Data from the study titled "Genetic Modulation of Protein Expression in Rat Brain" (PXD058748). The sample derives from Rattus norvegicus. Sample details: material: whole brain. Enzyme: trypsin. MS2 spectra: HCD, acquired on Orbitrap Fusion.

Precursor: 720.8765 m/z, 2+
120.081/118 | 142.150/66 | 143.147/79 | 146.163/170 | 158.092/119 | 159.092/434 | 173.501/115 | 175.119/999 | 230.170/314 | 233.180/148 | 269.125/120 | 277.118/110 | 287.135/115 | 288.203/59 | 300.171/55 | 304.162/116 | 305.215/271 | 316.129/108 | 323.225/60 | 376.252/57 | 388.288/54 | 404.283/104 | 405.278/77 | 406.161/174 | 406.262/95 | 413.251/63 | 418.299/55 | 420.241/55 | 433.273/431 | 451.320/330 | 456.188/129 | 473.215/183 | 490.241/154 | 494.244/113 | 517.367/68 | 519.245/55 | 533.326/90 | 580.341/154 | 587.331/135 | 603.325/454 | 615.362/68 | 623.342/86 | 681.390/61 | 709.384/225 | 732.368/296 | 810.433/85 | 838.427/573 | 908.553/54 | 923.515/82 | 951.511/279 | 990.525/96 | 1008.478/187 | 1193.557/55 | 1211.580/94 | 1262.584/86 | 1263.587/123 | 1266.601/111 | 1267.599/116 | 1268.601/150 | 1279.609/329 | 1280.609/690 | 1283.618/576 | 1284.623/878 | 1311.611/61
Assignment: [TMTpro]-QFEEIWER
Probability: 99%
Modified residues: a TMTpro tag on the N-terminus
Elemental formula: C60[13C]7H98N14[15N]2O19
Theoretical neutral mass: 1439.7370 Da
Explained intensity: 49%
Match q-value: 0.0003
Observed mass: 1439.738 Da
Matched peaks:
  175.119 y1
  838.427 b4
  603.325 y4
  159.092 imm W
  433.273 b1
  732.368 y5
  951.511 b5
  305.215 tag ion
  709.384 b3
  1008.478 y7
  473.215 y3-NH3
  406.161 internal FEE
  490.241 y3
  580.341 b2
  158.092 y1-NH3
  120.081 imm F
  304.162 y2
  287.135 y2-NH3
  277.118 internal FE
  316.129 internal WE
  810.433 a4
  923.515 a5
  405.278 a1
  681.390 a3
  519.245 internal FEEI
  300.171 internal IW